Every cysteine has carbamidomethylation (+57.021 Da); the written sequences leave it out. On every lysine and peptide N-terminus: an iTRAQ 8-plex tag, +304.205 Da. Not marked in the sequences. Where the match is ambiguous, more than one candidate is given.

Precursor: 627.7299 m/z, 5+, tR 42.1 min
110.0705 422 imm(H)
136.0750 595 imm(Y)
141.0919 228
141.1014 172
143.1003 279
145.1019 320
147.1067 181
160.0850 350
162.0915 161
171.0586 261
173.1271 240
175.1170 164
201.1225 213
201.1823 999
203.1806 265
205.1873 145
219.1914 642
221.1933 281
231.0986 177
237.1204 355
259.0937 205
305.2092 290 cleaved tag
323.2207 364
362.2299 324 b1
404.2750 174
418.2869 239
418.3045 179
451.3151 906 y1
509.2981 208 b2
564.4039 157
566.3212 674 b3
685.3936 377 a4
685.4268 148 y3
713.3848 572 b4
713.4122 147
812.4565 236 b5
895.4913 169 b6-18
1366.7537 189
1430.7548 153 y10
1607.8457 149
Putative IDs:
1. GFGFVTYATVEEVDAAM(ox)NARPHK (90%)
Formula: C126[13C]14H216N36[15N]2O41S | Calculated mass: 3133.6116 Da | Bond coverage: 8 of 22 | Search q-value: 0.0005 | Protein match: Heterogeneous nuclear ribonucleoprotein A1 (Hnrnpa1, P49312) | Position in protein: 56-78 | Residues the ladder does not order: T6-V13, D14-R20, P21-H22

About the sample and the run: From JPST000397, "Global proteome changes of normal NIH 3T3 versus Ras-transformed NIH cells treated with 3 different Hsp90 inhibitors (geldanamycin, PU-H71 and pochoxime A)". Species of origin: Mus musculus. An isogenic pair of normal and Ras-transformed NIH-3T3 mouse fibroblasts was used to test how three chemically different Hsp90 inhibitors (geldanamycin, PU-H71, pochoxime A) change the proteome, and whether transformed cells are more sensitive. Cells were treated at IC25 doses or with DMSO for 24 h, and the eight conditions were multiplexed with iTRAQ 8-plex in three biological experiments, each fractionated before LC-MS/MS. Sample details: material: cultured fibroblast cells; time: 24 h treatment; medium: DMEM with 10% fetal bovine serum; mixed in run: normal NIH-3T3 and Ras-transformed NIH-3T3 cells treated with vehicle (DMSO), geldanamycin, PU-H71 or pochoxime A. The digest was prepared with trypsin. Instrument = TripleTOF 5600.